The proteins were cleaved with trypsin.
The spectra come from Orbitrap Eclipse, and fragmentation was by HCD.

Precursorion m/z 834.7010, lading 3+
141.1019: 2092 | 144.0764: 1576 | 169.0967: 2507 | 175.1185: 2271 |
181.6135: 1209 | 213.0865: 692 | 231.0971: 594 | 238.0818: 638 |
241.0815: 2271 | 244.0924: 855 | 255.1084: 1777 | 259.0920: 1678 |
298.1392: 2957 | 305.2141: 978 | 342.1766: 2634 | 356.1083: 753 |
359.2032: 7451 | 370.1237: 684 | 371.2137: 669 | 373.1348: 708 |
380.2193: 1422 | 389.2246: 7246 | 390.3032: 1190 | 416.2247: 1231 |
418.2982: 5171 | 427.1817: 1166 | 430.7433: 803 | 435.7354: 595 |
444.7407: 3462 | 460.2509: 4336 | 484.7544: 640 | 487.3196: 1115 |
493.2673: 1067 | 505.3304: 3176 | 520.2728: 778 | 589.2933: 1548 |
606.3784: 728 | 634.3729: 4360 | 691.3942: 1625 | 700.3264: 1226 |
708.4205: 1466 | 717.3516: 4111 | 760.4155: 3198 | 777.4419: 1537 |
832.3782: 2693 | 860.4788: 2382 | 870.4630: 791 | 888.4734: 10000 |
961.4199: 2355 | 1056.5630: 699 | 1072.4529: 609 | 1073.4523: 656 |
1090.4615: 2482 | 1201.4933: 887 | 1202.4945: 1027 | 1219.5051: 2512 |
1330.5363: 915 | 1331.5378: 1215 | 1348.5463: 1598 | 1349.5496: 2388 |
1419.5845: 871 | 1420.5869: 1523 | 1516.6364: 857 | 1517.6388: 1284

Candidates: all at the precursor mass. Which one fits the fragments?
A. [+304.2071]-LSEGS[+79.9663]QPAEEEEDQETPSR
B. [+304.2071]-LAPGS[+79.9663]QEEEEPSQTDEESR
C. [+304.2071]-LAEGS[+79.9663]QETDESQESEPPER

Option A, [+304.2071]-LSEGS[+79.9663]QPAEEEEDQETPSR.

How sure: 99%
Ions assigned: 141.1019 is int. PA-CO | 169.0967 is int. PA | 175.1185 is y1 | 213.0865 is int. ET-H2O | 231.0971 is int. ET | 241.0815 is int. EE-H2O | 244.0924 is int. DQ | 259.0920 is int. EE | 298.1392 is int. PAE | 305.2141 is intact tag | 342.1766 is y3-NH3 | 359.2032 is y3 | 373.1348 is int. EDQ | 390.3032 is a1 | 418.2982 is b1 | 427.1817 is int. PAEE | 460.2509 is y4 | 487.3196 is b2-H2O | 505.3304 is b2 | 589.2933 is y5 | 606.3784 is a3 | 634.3729 is b3 | 691.3942 is b4 | 700.3264 is y6-NH3 | 717.3516 is y6 | 760.4155 is b5-H3PO4 | 832.3782 is y7 | 888.4734 is b6-H3PO4 | 961.4199 is y8 | 1056.5630 is b8-H3PO4 | 1072.4529 is y9-H2O | 1073.4523 is y9-H2O iso1 | 1090.4615 is y9 | 1201.4933 is y10-H2O | 1202.4945 is y10-H2O iso1 | 1219.5051 is y10 | 1330.5363 is y11-H2O | 1331.5378 is y11-H2O iso1 | 1348.5463 is y11 | 1349.5496 is y11 iso1 | 1419.5845 is y12 | 1516.6364 is y13 | 1517.6388 is y13 iso1